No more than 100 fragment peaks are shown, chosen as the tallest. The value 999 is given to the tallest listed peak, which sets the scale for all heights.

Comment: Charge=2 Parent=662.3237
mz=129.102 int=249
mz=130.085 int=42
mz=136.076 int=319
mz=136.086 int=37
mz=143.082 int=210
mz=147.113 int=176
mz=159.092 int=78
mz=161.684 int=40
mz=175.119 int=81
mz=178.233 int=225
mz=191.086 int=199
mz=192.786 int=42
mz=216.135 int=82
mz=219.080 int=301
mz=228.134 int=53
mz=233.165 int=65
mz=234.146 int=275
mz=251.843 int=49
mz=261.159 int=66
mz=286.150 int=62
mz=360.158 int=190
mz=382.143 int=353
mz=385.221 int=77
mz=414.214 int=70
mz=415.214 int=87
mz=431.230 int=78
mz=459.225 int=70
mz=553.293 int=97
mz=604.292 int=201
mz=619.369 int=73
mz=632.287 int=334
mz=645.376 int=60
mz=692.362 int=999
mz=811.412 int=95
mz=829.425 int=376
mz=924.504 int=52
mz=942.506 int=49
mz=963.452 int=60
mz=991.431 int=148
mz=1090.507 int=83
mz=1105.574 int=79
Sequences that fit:
  SMYLHPDFVSK (0.99)
Calculated monoisotopic mass: 1322.6329 Da
Precursor mass error: -0.0 ppm
Backbone bonds with an ion: 7 of 10
Species: Trichoplusia ni
Neutral mass: 1322.633 Da
Residues the ladder does not order: S1-M2, P6-F8
Fragment annotation:
y1-H2O: 129.102
y1-NH3: 130.085
imm(Y): 136.076
y1: 147.113
a2: 191.086
y2-H2O: 216.135
b2: 219.080
y2: 234.146
internal PDF: 360.158
b3: 382.143
internal YLH: 414.214
y7²⁺: 415.214
internal PDFV: 459.225
y9²⁺: 553.293
a5: 604.292
b5: 632.287
y6: 692.362
y7-H2O: 811.412
y7: 829.425
y8-H2O: 924.504
y8: 942.506
b8: 991.431
b9: 1090.507
y9: 1105.574

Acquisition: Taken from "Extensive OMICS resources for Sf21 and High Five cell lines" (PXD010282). The study's record names Spodoptera frugiperda and Trichoplusia ni. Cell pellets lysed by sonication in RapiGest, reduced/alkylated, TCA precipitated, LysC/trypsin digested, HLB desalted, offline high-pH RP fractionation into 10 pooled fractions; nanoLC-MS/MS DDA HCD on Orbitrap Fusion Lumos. The sample: strain: High Five; material: cells; extract: tryptic peptides, high pH reversed-phase prefractionated; method: MaxQuant Andromeda peak list, HCD FTMS. The digest was prepared with trypsin. Fragment m/z values are singly charged equivalents where a charge could be assigned, and as recorded otherwise.